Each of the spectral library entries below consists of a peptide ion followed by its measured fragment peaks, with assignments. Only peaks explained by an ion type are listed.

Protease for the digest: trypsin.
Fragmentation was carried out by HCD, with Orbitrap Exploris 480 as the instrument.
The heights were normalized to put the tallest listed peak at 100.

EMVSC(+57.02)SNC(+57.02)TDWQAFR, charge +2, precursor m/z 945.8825
133.043 12 imm C(cam)
159.113 5 int. VS-CO
169.098 4 int. VS-H2O
175.119 31 y1
187.108 10 int. VS
220.075 7 int. SC(+57.02)-CO
230.059 4 int. SC(+57.02)-H2O
233.095 64 a2
243.080 13 b2-H2O
248.070 17 int. SC(+57.02)
261.090 80 b2
322.187 22 y2
342.148 17 b3-H2O
359.105 3 int. C(+57.02)TD-H2O
360.159 14 b3
362.112 5 int. C(+57.02)SN
377.111 3 int. C(+57.02)TD
393.225 40 y3
429.180 16 b4-H2O
447.188 5 b4
449.144 3 int. SC(+57.02)SN
504.259 3 y4-NH3
521.283 28 y4
690.343 3 y5-NH3
707.363 59 y5
822.390 28 y6
923.437 40 y7
1083.468 42 y8
1180.489 7 y9-NH3
1197.511 46 y9
1266.524 4 y10-H2O
1267.520 10 y10-NH3
1284.542 81 y10
1427.542 5 y11-NH3
1444.576 47 y11
1513.586 5 y12-H2O
1514.586 10 y12-NH3
1531.606 100 y12
1630.675 18 y13
Estimated probability: 0.99

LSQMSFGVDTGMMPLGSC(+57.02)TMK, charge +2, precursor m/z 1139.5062
120.081 7 imm F
129.102 4 y1-H2O
147.113 7 y1
173.129 2 a2
183.113 4 b2-H2O
201.124 5 b2
207.112 3 int. SF-CO
216.098 12 int. SQ
235.108 3 int. SF
260.107 4 int. QM
278.153 4 y2
292.129 3 int. SFG
311.171 20 b3-H2O
329.130 5 int. SQM-H2O
329.183 17 b3
347.138 7 int. SQM
379.202 4 y3
391.198 3 int. SFGV
419.193 3 int. FGVD
434.169 2 int. SQMS
460.224 4 b4
529.245 4 b5-H2O
539.231 11 y4
547.256 4 b5
616.276 3 int. PLGSC(+57.02)T
626.263 10 y5
676.313 4 b6-H2O
683.284 29 y6
733.332 3 b7-H2O
751.342 3 b7
796.362 6 y7
832.397 2 b8-H2O
875.410 7 y8-H2O
893.422 100 y8
1024.463 27 y9
1155.506 6 y10
1212.525 20 y11
1313.571 21 y12
1410.590 4 y13-H2O
1428.603 35 y13
1527.673 9 y14
1566.683 3 y15-H2O
1584.690 28 y15
1731.770 13 y16
1818.798 13 y17
1949.844 3 y18
Estimated probability: 0.99